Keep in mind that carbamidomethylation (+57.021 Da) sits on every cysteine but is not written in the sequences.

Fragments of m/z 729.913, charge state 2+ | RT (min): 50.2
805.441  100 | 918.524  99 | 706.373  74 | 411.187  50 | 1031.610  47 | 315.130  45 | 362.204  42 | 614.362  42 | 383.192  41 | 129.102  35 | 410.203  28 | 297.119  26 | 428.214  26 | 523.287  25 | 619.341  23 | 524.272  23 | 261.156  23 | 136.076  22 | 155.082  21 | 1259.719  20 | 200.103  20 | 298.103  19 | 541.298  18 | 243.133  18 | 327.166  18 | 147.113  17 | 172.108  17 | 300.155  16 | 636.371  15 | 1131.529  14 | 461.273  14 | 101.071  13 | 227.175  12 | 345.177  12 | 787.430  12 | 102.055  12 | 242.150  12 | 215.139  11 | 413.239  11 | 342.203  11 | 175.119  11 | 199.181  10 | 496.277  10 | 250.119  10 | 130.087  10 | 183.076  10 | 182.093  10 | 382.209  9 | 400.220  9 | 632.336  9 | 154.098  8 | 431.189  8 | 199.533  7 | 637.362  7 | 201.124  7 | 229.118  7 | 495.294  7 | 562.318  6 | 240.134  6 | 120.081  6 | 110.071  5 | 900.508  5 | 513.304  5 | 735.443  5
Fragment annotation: {"147.113": "y1 +K", "261.156": "y2 +N", "362.204": "y3 +T", "461.273": "y4 +V", "562.318": "y5 +T", "619.341": "y6 +G", "706.373": "y7 +S", "805.441": "y8 +V", "918.524": "y9 +I", "1031.610": "y10 +L", "1259.719": "y12 +DL", "200.103": "b2 +QA", "315.130": "b3 +D", "428.214": "b4 +L", "541.298": "b5 +L", "129.102": "y1-H2O", "130.087": "y1-NH3", "345.177": "y3-NH3", "787.430": "y8-H2O", "900.508": "y9-H2O", "182.093": "b2-H2O", "183.076": "b2-NH3", "297.119": "b3-H2O", "298.103": "b3-NH3", "410.203": "b4-H2O", "411.187": "b4-NH3", "523.287": "b5-H2O", "524.272": "b5-NH3", "636.371": "b6-H2O", "637.362": "b6-NH3", "735.443": "b7-H2O", "101.071": "a1", "172.108": "a2", "400.220": "a4", "513.304": "a5", "199.181": "internal LL-CO", "201.124": "internal TV", "227.175": "internal LL", "229.118": "internal DL", "300.155": "internal ADL", "342.203": "internal DLL", "413.239": "internal ADLL"}
Likeliest peptide: QADLLIVSGTVTNK, 0.99
PTMs: none | Elemental formula: C63H111N17O22 | Explained intensity: 76% | Observed mass: 1457.811 Da

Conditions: Sample origin: Schistosoma mansoni. Experimental condition: material: esophageal fragment; time: adult, 45 days after mouse infection. Protein cleavage by trypsin.